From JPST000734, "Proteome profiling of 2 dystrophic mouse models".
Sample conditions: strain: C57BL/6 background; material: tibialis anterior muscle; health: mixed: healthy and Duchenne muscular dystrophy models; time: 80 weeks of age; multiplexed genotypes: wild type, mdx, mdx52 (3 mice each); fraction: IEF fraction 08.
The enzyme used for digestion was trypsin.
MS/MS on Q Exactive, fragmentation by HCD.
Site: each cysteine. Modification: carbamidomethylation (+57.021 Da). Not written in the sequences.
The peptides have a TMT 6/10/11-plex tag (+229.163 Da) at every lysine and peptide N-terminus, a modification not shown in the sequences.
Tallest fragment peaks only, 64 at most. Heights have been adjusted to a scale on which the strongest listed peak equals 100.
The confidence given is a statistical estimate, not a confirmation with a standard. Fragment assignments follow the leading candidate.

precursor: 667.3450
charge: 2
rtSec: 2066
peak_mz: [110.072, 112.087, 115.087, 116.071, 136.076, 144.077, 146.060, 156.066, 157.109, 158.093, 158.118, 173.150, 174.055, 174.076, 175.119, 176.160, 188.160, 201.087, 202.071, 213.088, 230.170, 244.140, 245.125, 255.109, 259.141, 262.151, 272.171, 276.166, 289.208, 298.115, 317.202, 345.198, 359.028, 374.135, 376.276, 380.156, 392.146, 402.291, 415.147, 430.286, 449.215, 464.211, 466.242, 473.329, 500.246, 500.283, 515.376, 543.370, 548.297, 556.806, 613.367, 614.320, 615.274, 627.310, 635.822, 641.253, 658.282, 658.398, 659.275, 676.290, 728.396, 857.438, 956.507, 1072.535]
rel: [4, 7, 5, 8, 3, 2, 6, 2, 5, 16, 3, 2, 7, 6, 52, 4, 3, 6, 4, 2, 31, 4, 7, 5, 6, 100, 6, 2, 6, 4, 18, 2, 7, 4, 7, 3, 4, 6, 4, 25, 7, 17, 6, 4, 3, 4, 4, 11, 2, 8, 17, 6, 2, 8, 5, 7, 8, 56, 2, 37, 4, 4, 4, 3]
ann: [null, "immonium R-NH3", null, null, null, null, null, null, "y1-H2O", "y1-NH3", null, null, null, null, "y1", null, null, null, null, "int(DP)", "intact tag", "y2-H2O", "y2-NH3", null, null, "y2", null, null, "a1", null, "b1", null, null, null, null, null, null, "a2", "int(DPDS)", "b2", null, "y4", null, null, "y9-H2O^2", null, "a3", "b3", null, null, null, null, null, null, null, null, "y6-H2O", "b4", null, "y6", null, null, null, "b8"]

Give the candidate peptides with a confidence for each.
SLIDPDSDSR
Confidence: confident, 99%
Could also be: none

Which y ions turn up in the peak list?
y1, y2, y4 and y6.

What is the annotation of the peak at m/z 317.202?
The peak at m/z 317.202 is the ion b1, which here means the first residue (S), charge 1+.